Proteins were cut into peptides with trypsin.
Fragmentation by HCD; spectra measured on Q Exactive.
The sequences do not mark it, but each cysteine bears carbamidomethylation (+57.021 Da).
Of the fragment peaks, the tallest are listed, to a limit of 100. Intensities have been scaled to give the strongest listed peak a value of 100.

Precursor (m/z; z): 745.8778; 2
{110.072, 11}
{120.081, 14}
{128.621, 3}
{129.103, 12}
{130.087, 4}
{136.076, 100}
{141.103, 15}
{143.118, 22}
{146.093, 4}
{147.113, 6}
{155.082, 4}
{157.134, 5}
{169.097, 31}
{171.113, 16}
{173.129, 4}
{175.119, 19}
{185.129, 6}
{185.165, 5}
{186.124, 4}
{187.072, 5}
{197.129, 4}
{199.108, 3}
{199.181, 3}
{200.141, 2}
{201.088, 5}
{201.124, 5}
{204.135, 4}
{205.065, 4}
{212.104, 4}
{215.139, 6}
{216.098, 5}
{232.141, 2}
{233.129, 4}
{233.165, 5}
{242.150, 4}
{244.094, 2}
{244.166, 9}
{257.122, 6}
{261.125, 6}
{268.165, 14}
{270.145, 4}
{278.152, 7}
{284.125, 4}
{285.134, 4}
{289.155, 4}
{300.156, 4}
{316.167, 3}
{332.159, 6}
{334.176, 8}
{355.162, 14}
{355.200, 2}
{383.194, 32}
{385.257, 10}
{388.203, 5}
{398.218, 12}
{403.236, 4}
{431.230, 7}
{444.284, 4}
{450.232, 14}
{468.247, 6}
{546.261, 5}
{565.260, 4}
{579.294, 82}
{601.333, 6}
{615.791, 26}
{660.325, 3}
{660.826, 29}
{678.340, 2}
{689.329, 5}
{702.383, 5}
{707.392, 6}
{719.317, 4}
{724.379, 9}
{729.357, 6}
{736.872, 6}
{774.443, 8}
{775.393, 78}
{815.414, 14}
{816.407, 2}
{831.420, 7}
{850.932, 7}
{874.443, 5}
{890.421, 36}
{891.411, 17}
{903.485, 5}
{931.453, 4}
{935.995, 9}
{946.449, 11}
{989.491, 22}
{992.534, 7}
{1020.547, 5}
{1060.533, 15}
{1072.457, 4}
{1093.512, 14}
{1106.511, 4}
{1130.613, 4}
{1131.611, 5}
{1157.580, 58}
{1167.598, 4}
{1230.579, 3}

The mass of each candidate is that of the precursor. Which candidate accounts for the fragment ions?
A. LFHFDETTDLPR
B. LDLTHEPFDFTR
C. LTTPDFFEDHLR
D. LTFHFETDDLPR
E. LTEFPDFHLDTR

Which one? A, LFHFDETTDLPR.

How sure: fairly high, 90%
Fragment assignments: [(110.072, "immonium H"), (120.081, "immonium F"), (175.119, "y1"), (233.165, "a2"), (385.257, "y3"), (398.218, "b3"), (601.333, "y5"), (615.791, "y10^2"), (660.325, "b5"), (689.329, "y11^2"), (702.383, "y6"), (736.872, "prec-H2O^2"), (831.420, "y7"), (890.421, "b7"), (946.449, "y8"), (1093.512, "y9"), (1230.579, "y10")]